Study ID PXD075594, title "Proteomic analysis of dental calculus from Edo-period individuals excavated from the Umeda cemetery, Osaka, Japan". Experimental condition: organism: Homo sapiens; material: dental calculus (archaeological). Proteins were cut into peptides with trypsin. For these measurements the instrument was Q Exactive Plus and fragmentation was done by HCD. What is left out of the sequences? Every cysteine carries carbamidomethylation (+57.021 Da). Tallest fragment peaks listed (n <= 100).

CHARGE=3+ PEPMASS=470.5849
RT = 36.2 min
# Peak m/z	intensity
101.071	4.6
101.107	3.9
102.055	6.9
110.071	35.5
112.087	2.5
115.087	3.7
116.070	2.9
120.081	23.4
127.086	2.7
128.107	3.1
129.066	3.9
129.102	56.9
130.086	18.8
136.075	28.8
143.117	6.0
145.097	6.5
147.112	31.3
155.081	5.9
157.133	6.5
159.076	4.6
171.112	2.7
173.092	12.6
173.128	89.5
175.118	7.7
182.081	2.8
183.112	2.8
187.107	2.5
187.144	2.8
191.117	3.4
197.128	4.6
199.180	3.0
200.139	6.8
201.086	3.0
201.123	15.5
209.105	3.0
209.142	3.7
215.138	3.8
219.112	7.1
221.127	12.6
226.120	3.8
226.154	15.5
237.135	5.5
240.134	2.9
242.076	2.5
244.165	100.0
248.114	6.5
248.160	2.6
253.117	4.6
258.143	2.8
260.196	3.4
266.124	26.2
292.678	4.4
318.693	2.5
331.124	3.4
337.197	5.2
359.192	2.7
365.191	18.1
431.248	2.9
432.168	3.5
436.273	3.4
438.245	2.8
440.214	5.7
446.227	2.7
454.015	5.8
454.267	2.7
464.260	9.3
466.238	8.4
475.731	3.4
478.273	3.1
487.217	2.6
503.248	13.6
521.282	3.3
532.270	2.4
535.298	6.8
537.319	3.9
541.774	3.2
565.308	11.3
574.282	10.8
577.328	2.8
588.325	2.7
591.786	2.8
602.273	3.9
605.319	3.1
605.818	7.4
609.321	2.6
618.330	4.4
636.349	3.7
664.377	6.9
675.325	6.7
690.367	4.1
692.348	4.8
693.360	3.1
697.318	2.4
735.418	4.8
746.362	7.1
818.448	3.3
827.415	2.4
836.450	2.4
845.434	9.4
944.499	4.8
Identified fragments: 147.112 [y1 +K], 244.165 [y2 +P], 359.192 [y3 +D], 446.227 [y4 +S], 503.248 [y5 +G], 574.282 [y6 +A], 675.325 [y7 +T], 746.362 [y8 +A], 845.434 [y9 +V], 944.499 [y10 +V], 605.319 [y13^2 +GAH], 201.123 [b2 +SL], 258.143 [b3 +G], 466.238 [b5 +AH], 565.308 [b6 +V], 664.377 [b7 +V], 735.418 [b8 +A], 836.450 [b9 +T], 129.102 [y1-H2O], 130.086 [y1-NH3], 226.154 [y2-H2O], 827.415 [y9-H2O], 532.270 [y11-H2O^2], 183.112 [b2-H2O], 240.134 [b3-H2O], 818.448 [b9-H2O], 173.128 [a2], 438.245 [a5], 101.071 [int GA-CO], 129.066 [int GA], 143.117 [int LG-CO], 145.097 [int AT-CO], 155.081 [int AT-H2O], 171.112 [int LG], 173.092 [int AT], 237.135 [int HV], 266.124 [int GAH], 331.124 [int AGSD], 365.191 [int GAHV], 101.107 [immonium K], 110.071 [immonium H]
Matches:
1. SLGAHVVATAGSDPK (0.99)
Mods: none
Formula: C60H100N18O21
Calculated mass: 1408.7310 Da
Share of listed intensity explained: 66%
Backbone bonds with an ion: 12 of 14
Order not fixed by the main ion series: S1-L2, A4-H5